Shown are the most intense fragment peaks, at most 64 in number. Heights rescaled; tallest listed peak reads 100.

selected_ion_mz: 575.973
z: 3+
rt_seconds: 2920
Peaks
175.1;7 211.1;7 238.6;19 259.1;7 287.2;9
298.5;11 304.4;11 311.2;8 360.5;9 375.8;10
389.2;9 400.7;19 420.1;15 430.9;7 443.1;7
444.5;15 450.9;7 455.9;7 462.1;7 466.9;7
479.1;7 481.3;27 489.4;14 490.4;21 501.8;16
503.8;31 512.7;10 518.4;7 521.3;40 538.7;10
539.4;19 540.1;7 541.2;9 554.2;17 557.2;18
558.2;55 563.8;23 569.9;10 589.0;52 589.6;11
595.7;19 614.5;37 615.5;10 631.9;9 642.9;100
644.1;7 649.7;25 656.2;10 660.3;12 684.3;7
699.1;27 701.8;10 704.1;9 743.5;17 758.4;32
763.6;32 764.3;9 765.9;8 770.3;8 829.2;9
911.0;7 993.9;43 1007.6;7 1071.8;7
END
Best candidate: QAELGSVMAHLAETLR [near certain, 99%]
PTMs: none
Chemical formula: C73H124N22O24S
Theoretical neutral mass: 1724.8880 Da
Intensity explained: 31%
Backbone bonds with an ion: 10 of 15
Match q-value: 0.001
Protein match: Methionine--tRNA ligase (metG, A0A2T5IPC9)
Location: 452-467
Organism: Trichococcus patagoniensis
Observed mass: 1724.897 Da
Order not fixed by the main ion series: Q1-A2, S6-V7, H10-A12, T14-L15
Identified fragments:
| m/z | ion |
|---|---|
| 175.1 | y1 |
| 304.4 | y8 3+ |
| 311.2 | b3-H2O |
| 389.2 | y3 |
| 444.5 | b9 2+ |
| 455.9 | y8 2+ |
| 466.9 | y13 3+ |
| 503.8 | b10-H2O 2+ or y14-H2O 3+ |
| 518.4 | y4 |
| 521.3 | y9 2+ |
| 614.5 | y11 2+ |
| 642.9 | y12 2+ |
| 660.3 | b13-H2O 2+ |
| 684.3 | y6-H2O |
| 763.6 | y14 2+ |

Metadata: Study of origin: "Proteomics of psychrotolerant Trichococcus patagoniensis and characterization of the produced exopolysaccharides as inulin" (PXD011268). The sample was sourced from Trichococcus patagoniensis. Cells lysed by French press; 40 µg protein run briefly on SDS gel, Coomassie stained, reduced and carbamidomethylated, cut into 4 slices, in-gel trypsin digestion; nanoLC–LTQ-Orbitrap XL MS/MS. Experimental condition: strain: DSM 18806T; material: cells; treatment: growth at 0 °C; extract: French press lysate, in-gel tryptic digest; fraction: gel slice b. Protein cleavage by trypsin. Fragmented by CID. MS2 resolution: low (0.5 m/z tolerance).